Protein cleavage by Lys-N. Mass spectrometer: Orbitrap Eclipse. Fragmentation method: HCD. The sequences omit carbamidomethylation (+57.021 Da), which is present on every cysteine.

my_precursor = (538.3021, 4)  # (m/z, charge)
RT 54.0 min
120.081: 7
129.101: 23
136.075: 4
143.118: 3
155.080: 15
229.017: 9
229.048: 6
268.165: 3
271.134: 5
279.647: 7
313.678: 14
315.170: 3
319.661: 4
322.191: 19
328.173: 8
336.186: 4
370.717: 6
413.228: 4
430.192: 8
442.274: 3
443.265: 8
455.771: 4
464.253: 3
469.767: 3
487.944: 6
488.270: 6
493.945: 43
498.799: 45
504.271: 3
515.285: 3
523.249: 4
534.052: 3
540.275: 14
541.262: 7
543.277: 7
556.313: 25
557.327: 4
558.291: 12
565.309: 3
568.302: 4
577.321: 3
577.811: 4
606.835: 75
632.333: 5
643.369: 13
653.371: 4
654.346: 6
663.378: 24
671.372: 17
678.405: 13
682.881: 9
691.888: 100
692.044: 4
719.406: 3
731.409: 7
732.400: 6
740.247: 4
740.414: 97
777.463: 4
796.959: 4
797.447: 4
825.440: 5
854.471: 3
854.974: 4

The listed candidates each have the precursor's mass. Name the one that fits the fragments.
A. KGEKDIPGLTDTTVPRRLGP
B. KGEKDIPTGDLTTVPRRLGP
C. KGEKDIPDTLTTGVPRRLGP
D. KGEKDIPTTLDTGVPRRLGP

It is A, KGEKDIPGLTDTTVPRRLGP.

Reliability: 0.99
Explained peaks:
691.888	y13++
740.414	y14++
606.835	y11++
498.799	y9++
493.945	y14+++
556.313	y10++
663.378	y12++
671.372	b6
155.080	y2-H2O
540.275	b5-H2O
678.405	y6-NH3
558.291	b5
682.881	y13-H2O++
430.192	GEKD internal
443.265	b4
279.647	b5++
541.262	b5-NH3
731.409	y14-H2O++
654.346	b6-NH3
825.440	b8
271.134	b5-NH3++
653.371	b6-H2O
854.974	b16++
577.811	b11++
336.186	b6++
777.463	y7-NH3
796.959	y15++
413.228	b8++
797.447	a8
854.471	y16++
315.170	b3
268.165	y3-H2O
442.274	y4
534.052	p-NH3++++
469.767	b9++